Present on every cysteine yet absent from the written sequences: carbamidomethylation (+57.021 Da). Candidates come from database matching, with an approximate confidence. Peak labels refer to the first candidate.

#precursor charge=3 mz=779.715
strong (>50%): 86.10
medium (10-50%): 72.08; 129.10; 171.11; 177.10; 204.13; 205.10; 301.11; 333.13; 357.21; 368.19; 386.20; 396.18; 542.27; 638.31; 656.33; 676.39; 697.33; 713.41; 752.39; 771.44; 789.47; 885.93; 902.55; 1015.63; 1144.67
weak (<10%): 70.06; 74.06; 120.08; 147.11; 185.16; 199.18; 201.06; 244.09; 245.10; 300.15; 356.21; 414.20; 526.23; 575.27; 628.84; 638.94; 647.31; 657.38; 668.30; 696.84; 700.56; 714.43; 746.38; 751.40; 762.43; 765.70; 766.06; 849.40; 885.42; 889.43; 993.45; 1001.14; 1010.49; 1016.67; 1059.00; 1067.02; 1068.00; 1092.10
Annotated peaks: nothing assigned
Top candidate: unknown
Observed mass: 2336.123 Da

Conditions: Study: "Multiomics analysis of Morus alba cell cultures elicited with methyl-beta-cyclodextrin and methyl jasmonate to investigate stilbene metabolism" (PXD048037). The material is from Morus alba. Experimental condition: material: suspension culture cells; extract: total protein, phenol extraction, tryptic digest. The protease here was trypsin. Acquisition details: instrument 6550 iFunnel Q-TOF LC/MS, fragmentation CID.